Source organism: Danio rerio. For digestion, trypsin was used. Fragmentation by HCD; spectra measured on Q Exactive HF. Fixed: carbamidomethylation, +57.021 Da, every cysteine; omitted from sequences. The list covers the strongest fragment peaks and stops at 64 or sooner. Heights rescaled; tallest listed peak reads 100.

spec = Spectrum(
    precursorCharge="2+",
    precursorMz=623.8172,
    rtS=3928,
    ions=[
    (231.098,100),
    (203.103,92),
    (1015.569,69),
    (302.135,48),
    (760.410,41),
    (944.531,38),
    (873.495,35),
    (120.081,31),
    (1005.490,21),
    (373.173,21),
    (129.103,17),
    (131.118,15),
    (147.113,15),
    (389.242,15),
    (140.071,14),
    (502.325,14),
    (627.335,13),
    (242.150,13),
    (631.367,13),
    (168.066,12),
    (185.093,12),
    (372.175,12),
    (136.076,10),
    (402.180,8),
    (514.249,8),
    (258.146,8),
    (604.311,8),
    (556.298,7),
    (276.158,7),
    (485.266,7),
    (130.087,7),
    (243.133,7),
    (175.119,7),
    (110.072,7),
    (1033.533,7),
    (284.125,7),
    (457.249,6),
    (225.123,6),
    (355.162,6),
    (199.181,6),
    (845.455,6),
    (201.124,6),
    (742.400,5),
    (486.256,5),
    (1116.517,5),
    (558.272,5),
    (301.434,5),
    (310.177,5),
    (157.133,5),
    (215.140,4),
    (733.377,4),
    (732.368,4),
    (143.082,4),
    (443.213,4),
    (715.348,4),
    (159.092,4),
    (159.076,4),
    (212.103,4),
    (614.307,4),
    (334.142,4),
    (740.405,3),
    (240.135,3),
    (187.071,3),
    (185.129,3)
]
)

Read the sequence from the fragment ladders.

Charge 2+ and m/z 623.8172 put the neutral mass of the precursor at 1245.620 Da.

y-ion ladder, read starting at the C-terminus, from H2O plus a proton (19.018):
y1 147.113: +128.095 = K
y2 310.177: +163.064 = Y
y3 457.249: +147.072 = F
y4 604.311: +147.062 = F
y5 732.368: +128.057 = Q
y6 845.455: +113.087 = L/I
y7 1005.490: +160.035 = C(+57.02)
The last y ion falls 241.14 short of MH+, which corresponds to maybe L/I + Q; order not shown

Starting from a proton (1.007), the b series reads from the N-terminus:
b2 242.150: +241.143 = maybe L/I + Q; order not shown
b3 402.180: +160.030 = C(+57.02)

From these steps alone: (241.143 Da)CLQFFYK. L = Leu or Ile.

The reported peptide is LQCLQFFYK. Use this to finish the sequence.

- LQ: calculated 241.143, observed 241.143
The whole peptide comes to 1245.622 Da, against 1245.620 measured.

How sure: 0.99
Fragment assignments: 120.081 (imm(F)), 129.103 (y_1-H2O), 130.087 (y_1-NH3), 136.076 (imm(Y)), 147.113 (y_1), 225.123 (b_2-NH3), 242.150 (b_2), 310.177 (y_2), 402.180 (b_3), 457.249 (y_3), 604.311 (y_4), 715.348 (y_5-NH3), 732.368 (y_5), 845.455 (y_6), 1005.490 (y_7), 1116.517 (y_8-NH3)